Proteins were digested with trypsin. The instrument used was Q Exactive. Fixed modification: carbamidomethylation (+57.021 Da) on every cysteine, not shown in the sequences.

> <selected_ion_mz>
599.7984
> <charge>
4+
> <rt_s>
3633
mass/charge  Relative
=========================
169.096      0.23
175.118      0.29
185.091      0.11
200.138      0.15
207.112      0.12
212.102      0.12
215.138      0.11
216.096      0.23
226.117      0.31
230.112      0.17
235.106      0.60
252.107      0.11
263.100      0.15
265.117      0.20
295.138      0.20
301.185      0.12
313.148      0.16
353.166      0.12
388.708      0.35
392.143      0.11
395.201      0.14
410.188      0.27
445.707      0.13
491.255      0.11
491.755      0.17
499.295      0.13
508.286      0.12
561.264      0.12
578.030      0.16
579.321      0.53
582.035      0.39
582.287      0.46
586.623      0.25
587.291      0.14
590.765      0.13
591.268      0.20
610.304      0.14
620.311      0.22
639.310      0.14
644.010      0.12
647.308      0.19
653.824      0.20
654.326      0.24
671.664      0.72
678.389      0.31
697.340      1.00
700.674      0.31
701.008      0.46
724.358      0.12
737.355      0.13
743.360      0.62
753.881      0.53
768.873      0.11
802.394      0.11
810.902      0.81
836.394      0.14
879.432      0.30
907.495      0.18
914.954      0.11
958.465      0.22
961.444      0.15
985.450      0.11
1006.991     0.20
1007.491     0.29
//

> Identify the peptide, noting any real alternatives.
1) APGASPSAHNISSAAVSDRPNFSR	high

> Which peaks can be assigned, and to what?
{"169.096": "b2", "175.118": "y1", "185.091": "int. SP", "207.112": "int. FS-CO", "212.102": "int. PN", "216.096": "int. GAS", "226.117": "b3", "230.112": "int. SAA", "235.106": "int. FS", "252.107": "int. HN", "313.148": "int. PGAS", "388.708": "y6^2", "445.707": "b10^2", "582.035": "y23^4", "582.287": "y23^4 13C", "586.623": "y16^3", "610.304": "y11^2", "620.311": "y5", "639.310": "b8", "653.824": "y12^2", "654.326": "y12^2 13C", "671.664": "y19^3", "697.340": "y13^2", "700.674": "y20^3", "701.008": "y20^3 13C", "724.358": "y21^3", "743.360": "y22^3", "753.881": "y14^2", "802.394": "y15-NH3^2", "810.902": "y15^2", "879.432": "y16^2", "914.954": "y17^2", "958.465": "y18^2", "961.444": "y8-NH3", "1006.991": "y19^2", "1007.491": "y19^2 13C"}
Further peaks fit a co-eluting peptide: EYTQVALYGR (2+, m/z 600.31): y3 395.201, y4 508.286, y5 579.321, y6 678.389, y8 907.495